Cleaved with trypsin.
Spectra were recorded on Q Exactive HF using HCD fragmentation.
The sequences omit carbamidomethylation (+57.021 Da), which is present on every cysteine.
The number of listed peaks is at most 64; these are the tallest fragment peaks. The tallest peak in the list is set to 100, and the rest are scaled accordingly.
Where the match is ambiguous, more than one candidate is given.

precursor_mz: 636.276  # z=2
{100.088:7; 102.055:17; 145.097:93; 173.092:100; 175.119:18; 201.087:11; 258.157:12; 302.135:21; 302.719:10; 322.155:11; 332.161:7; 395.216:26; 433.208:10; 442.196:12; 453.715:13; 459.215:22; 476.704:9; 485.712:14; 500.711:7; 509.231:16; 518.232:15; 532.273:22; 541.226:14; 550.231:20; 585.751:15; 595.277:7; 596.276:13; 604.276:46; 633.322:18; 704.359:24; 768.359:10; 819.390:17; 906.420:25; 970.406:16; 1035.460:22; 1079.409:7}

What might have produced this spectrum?
TAESDATHHM(ox)R, 0.99

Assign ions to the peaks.
b2 = 173.092 | a2 = 145.097 | prec-CH4SO 2+ = 604.276 | y3-CH4SO = 395.216 | y8-CH4SO = 906.420 | y6-CH4SO = 704.359 | y3 = 459.215 | y4-CH4SO = 532.273 | y9-CH4SO = 1035.460 | b3 = 302.135 | y9 2+ = 550.231 | y1 = 175.119 | y5-CH4SO = 633.322 | imm. E = 102.055 | y7-CH4SO = 819.390 | y9-CH4SO 2+ = 518.232 | y10 2+ = 585.751 | y8 2+ = 485.712 | y9-H2O 2+ = 541.226 | y8-CH4SO 2+ = 453.715 | y4 = 596.276 | y2-CH4SO = 258.157 | y7 2+ = 442.196 | int. AE = 201.087 | y2 = 322.155 | y6 = 768.359 | y8-H2O 2+ = 476.704

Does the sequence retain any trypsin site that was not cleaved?
It has none.

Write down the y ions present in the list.
y1, y2, y3, y4, y6, y7, y8, y9 and y10.

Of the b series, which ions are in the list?
b2 and b3.